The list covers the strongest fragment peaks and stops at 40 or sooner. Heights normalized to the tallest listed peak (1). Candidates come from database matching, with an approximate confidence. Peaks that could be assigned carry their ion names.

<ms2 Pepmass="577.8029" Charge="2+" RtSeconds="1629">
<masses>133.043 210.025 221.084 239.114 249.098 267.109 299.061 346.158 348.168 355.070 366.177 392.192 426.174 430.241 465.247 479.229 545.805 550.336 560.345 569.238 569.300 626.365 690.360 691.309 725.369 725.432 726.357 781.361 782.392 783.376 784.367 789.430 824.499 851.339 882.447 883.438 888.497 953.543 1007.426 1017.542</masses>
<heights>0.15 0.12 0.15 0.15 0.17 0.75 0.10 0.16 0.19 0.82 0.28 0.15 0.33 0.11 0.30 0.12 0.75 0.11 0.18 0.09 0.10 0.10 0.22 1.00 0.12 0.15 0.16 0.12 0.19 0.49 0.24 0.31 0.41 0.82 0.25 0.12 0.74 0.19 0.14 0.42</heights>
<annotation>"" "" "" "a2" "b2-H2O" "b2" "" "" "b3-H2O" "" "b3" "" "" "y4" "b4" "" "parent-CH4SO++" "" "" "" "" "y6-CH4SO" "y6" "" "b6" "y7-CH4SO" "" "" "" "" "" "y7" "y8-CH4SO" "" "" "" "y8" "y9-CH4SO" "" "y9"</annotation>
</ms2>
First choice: HEVVIM(ox)PASR
Match confidence: high, 99%
Chemical formula: C49H83N15O15S; Calculated mass: 1153.5914 Da; Error: -0.1 ppm; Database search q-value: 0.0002; From protein: Small ribosomal subunit protein uS8 (rpsH, Q3ZZL0); Species: Dehalococcoides mccartyi; Observed mass: 1153.591 Da; Residues the ladder does not order: I5-M6, P7-R10

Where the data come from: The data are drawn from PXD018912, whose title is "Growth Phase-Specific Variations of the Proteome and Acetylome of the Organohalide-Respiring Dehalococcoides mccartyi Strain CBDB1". Derived from Dehalococcoides mccartyi CBDB1. Urea lysis with freeze/thaw and sonication, DTT/IAA, trypsin digestion, C18 desalting; acetyl-lysine peptides enriched with PTMScan antibody beads; nanoLC C18 100 min gradient, Orbitrap Fusion or Q Exactive HF, HCD data-dependent acquisition. Recorded for this sample: strain: CBDB1; material: cells; medium: carbonate-buffered synthetic medium with acetate, hydrogen and 1,2,3-trichlorobenzene. The protease used was trypsin.